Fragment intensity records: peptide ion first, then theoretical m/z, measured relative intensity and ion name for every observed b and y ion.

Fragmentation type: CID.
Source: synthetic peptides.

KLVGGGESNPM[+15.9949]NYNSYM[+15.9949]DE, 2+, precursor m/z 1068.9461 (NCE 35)
341.255	60	b3
398.276	30	b4
410.123	100	y3
455.298	10	b5
512.319	30	b6
573.186	90	y4
600.788	10	b12++
641.362	90	b7
660.218	100	y5
728.394	120	b8
774.261	200	y6
842.437	999	b9
864.388	30	b16++
937.324	320	y7
939.489	40	b10
995.419	290	b18++
1051.367	340	y8
1086.525	170	b11
1198.403	20	y9
1200.568	230	b12
1295.455	859	y10
1363.631	450	b13
1409.498	100	y11
1477.674	310	b14
1496.530	80	y12
1564.706	140	b15
1625.573	10	y13
1682.594	20	y14
1727.769	190	b16
1739.616	20	y15
1796.637	170	y16
1895.706	30	y17

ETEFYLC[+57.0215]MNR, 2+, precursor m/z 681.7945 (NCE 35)
231.098	20	b2
289.162	120	y2
360.140	40	b3
420.202	290	y3
428.694	10	y6++
502.228	60	y7++
507.209	60	b4
566.749	90	y8++
580.233	999	y4
670.272	120	b5
693.317	819	y5
783.356	160	b6
856.380	659	y6
943.387	60	b7
1003.449	290	y7
1074.427	60	b8
1132.491	100	y8
1188.470	30	b9

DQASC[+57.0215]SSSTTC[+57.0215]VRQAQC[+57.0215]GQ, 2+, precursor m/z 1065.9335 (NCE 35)
364.129	80	y3
402.162	40	b4
492.187	90	y4
562.193	30	b5
563.224	50	y5
649.225	30	b6
691.283	70	y6
736.257	80	b7
784.825	20	b14++
785.341	20	y14++
820.344	40	b15++
823.289	30	b8
847.384	999	y7
865.356	110	y15++
884.373	70	b16++
908.872	310	y16++
924.336	90	b9
944.391	350	y17++
946.452	280	y8
964.388	350	b17++
992.899	200	b18++
1008.420	130	y18++
1025.384	120	b10
1106.483	380	y9
1185.415	40	b11
1207.531	330	y10
1284.483	200	b12
1308.578	190	y11
1395.610	260	y12
1440.584	270	b13
1482.642	200	y13
1568.643	150	b14
1569.674	220	y14
1639.680	320	b15
1729.705	70	y15
1767.739	350	b16
1816.737	40	y16
1887.774	20	y17

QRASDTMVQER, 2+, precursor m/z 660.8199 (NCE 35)
285.167	51	b2
304.162	34	y2
432.220	68	y3
443.236	34	b4
483.221	17	y8++
531.289	85	y4
558.263	711	b5
573.764	51	b10++
596.791	220	y10++
763.377	999	y6
790.351	68	b7
878.404	51	y7
889.420	135	b8
965.436	68	y8
1017.478	85	b9
1036.473	203	y9
1146.521	169	b10
1192.574	34	y10